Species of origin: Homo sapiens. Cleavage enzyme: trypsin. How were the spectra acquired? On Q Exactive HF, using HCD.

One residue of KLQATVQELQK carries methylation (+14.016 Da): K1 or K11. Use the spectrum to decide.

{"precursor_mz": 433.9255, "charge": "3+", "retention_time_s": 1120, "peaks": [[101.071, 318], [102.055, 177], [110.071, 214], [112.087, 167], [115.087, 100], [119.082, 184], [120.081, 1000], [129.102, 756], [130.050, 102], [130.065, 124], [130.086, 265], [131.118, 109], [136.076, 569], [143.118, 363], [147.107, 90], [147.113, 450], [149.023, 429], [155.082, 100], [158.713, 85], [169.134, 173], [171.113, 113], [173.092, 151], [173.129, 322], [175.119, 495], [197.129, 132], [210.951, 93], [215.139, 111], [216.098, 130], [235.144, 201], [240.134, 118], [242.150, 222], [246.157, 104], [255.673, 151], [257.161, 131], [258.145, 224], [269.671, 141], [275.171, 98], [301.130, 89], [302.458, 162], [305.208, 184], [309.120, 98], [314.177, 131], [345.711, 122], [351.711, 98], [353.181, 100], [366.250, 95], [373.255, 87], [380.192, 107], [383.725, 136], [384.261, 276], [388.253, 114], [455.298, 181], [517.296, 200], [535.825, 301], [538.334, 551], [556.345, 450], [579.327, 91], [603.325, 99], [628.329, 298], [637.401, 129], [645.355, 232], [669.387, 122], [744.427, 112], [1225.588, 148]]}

The modification must be on K1, not on K11, to fit y1 at 147.113, b3 at 384.261 and b5 at 556.345. The modified site is K1, giving K(+14.02)LQATVQELQK.

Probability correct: 0.90
Annotation:
129.102: y1-H2O
538.334: b5-H2O
147.113: y1
556.345: b5
101.071: immonium Q
628.329: y5-NH3
384.261: b3
130.086: y1-NH3
645.355: y5
258.145: y2-NH3
517.296: y4
455.298: b4
102.055: immonium E
269.671: b5-H2O²⁺
383.725: b7-NH3²⁺
314.177: y5-H2O²⁺
257.161: y2-H2O
637.401: b6-H2O
388.253: y3
744.427: y6
275.171: y2
366.250: b3-H2O
579.327: y10²⁺